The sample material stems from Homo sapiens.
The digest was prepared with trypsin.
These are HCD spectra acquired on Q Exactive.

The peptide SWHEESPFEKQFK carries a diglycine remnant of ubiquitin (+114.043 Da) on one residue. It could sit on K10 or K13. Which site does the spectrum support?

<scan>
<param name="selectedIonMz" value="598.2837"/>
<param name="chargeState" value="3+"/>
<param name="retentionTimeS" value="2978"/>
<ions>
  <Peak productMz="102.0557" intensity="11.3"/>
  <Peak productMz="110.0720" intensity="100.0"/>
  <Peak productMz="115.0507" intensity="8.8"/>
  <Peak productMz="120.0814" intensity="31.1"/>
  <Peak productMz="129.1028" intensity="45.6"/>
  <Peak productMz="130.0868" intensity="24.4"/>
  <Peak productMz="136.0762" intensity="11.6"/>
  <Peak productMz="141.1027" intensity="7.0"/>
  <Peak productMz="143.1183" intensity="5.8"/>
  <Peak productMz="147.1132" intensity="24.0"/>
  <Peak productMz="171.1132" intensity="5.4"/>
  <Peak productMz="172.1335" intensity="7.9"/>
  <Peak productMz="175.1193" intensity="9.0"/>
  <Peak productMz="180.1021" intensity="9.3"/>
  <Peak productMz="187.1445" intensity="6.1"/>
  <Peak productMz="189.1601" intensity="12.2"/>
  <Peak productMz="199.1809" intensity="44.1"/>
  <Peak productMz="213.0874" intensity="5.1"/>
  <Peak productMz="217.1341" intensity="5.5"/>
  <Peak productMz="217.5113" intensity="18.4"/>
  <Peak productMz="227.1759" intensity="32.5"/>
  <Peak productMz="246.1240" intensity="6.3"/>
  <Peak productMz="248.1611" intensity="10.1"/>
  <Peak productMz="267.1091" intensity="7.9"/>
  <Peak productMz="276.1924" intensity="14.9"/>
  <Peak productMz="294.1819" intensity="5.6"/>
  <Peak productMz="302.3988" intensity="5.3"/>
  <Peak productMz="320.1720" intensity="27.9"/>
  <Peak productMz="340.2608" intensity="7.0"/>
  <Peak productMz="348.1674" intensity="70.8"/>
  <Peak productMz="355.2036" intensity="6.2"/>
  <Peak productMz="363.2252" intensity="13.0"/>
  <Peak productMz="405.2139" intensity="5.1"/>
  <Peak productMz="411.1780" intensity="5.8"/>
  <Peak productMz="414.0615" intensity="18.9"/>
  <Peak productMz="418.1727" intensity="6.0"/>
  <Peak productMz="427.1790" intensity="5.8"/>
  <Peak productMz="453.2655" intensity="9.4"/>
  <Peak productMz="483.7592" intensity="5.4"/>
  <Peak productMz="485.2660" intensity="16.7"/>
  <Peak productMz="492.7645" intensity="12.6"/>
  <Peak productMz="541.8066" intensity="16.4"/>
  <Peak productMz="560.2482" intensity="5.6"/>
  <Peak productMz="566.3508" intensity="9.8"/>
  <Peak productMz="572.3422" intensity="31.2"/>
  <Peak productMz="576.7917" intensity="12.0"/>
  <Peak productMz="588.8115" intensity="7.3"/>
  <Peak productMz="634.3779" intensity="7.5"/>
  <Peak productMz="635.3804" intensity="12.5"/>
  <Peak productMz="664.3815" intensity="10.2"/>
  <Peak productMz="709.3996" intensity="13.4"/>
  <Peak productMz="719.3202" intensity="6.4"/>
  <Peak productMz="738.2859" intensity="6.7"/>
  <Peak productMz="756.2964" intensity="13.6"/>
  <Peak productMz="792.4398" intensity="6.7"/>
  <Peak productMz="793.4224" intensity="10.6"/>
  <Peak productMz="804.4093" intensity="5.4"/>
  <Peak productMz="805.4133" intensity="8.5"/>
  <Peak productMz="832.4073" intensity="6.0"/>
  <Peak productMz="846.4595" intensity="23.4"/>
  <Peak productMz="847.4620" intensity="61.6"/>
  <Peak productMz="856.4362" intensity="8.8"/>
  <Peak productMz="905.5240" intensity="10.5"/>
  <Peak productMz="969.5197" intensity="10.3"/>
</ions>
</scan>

y1 at 147.1132 and y2 at 294.1819: consistent with K10, not with K13. Answer: K10 (SWHEESPFEK(gg)QFK).

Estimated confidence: firm, 99%
Peak labels: 102.0557 = E immonium; 110.0720 = H immonium; 120.0814 = F immonium; 129.1028 = y1-H2O; 130.0868 = y1-NH3; 147.1132 = y1; 246.1240 = a2; 294.1819 = y2; 405.2139 = y3-NH3; 411.1780 = b3; 418.1727 = b7-H2O++; 427.1790 = b7++; 664.3815 = y4; 738.2859 = b6-H2O; 756.2964 = b6; 793.4224 = y5
Apparently also in the isolation window: LLLM(ox)HPNLTK [z=2] - 227.1759 = b2; 248.1611 = y2; 340.2608 = b3; 572.3422 = y5; 709.3996 = y6; 856.4362 = y7; 969.5197 = y8